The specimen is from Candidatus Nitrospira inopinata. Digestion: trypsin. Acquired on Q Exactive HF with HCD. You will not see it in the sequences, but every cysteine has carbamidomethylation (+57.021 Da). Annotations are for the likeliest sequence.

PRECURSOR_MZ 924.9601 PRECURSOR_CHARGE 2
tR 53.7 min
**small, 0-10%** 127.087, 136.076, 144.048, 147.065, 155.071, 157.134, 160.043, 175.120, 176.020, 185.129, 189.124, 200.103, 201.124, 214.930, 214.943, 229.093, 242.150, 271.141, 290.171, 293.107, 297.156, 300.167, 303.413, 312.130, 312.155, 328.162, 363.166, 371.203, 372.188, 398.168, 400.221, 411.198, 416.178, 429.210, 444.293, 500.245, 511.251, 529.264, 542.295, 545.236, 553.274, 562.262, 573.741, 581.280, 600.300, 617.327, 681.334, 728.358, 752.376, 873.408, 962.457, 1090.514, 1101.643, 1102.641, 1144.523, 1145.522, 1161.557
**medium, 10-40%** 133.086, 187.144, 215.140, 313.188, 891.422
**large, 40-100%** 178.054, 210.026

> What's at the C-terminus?
Glycine, i.e. G.

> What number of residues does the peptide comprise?
20 amino acid residues.

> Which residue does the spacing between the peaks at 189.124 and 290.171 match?
The gap equals 101.047 and corresponds to threonine (T), which has a residue mass of 101.048.

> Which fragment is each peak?
189.12 -> y2, 290.17 -> y3, 617.33 -> y8, 185.13 -> b2, 313.19 -> b3, 400.22 -> b4, 529.26 -> b5, 600.30 -> b6, 728.36 -> b7, 891.42 -> b8, 962.46 -> b9, 1090.51 -> b10, 1161.56 -> b11, 542.30 -> y7-H2O, 511.25 -> b5-H2O, 873.41 -> b8-H2O, 1144.52 -> b11-NH3, 157.13 -> a2, 200.10 -> internal AAG, 229.09 -> internal GGGG, 271.14 -> internal AQA, 328.16 -> internal QAAG, 363.17 -> internal AQY, 416.18 -> internal QSEA, 136.08 -> Y immonium

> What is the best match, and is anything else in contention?
1. ALQSEAQYAQAAGGGGVTLG (near certain)

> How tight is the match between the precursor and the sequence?
The expected m/z is 924.9580, making the error +2.3 ppm.

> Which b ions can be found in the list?
b2, b3, b4, b5, b6, b7, b8, b9, b10 and b11.